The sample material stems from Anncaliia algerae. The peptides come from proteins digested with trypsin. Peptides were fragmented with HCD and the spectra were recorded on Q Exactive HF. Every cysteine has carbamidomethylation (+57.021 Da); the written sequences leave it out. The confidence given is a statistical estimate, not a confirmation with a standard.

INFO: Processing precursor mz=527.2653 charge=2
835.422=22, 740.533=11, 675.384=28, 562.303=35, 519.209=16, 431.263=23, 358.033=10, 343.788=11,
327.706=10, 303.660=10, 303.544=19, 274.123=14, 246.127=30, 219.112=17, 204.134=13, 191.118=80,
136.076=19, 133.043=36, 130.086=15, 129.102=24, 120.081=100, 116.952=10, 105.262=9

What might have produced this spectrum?
AFCIMNLGK
Estimated confidence: 0.99
Alternative assignments: none close

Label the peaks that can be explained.
imm(F) = 120.081 | a2+ = 191.118 | imm(C(cam)) = 133.043 | y5+ = 562.303 | int(CI-CO) = 246.127 | y6+ = 675.384 | y1-H2O+ = 129.102 | y4+ = 431.263 | y7+ = 835.422 | b2+ = 219.112 | int(CIMN) = 519.209 | y1-NH3+ = 130.086 | int(CI) = 274.123 | y2+ = 204.134

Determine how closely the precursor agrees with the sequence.
Calculated m/z: 527.2646; error: +1.3 ppm.

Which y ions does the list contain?
y2, y4, y5, y6 and y7.

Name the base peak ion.
m/z 120.081: imm(F), the immonium ion of phenylalanine.